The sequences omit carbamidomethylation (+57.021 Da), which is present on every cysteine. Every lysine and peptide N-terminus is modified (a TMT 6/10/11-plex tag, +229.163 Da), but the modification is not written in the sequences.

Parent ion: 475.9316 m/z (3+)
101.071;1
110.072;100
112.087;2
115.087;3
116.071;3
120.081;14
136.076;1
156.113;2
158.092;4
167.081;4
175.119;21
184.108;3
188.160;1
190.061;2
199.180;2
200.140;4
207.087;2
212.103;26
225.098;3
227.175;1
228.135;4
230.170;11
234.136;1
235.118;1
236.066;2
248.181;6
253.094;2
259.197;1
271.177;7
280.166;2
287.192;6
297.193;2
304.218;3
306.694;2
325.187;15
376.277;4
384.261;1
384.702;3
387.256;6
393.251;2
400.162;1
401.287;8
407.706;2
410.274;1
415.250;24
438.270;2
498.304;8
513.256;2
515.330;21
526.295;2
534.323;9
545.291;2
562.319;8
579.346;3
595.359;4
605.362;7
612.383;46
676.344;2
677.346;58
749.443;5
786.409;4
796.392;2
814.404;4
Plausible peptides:
1. GQFDHPNIIR (very strong, 99%)
Modified residues: only the fixed ones
Formula: C61[13C]4H101N18[15N]O17
Theoretical neutral mass: 1424.7727 Da
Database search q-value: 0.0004
Measured neutral mass: 1424.773 Da
Termini: one end was not made by the enzyme
Peak assignments:
m/z 101.071: Q immonium
m/z 110.072: H immonium
m/z 112.087: R-NH3 immonium
m/z 120.081: F immonium
m/z 158.092: y1-NH3
m/z 175.119: y1
m/z 184.108: PN-CO internal
m/z 199.180: II-CO internal
m/z 200.140: NI-CO internal
m/z 212.103: PN internal
m/z 225.098: DH-CO internal
m/z 227.175: II internal
m/z 228.135: NI internal
m/z 230.170: cleaved tag
m/z 235.118: HP internal
m/z 253.094: DH internal
m/z 259.197: a1
m/z 271.177: y2-NH3
m/z 287.192: b1
m/z 306.694: y5++
m/z 325.187: PNI internal
m/z 384.261: y3-NH3
m/z 387.256: a2
m/z 400.162: FDH internal
m/z 401.287: y3
m/z 407.706: b5++
m/z 415.250: b2
m/z 438.270: PNII internal
m/z 498.304: y4-NH3
m/z 513.256: b7++
m/z 515.330: y4
m/z 534.323: a3
m/z 545.291: b3-NH3
m/z 562.319: b3
m/z 595.359: y5-NH3
m/z 612.383: y5
m/z 677.346: b4
m/z 749.443: y6
m/z 786.409: a5
m/z 796.392: b5-H2O
m/z 814.404: b5

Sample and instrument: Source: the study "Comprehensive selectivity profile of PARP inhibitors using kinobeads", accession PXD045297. Sample from Homo sapiens. Recorded for this sample: material: lysate mix of HEK293, K-562, HepG2 cells and placenta; method: kinobeads pull-down, TMT labelled. The protease here was trypsin.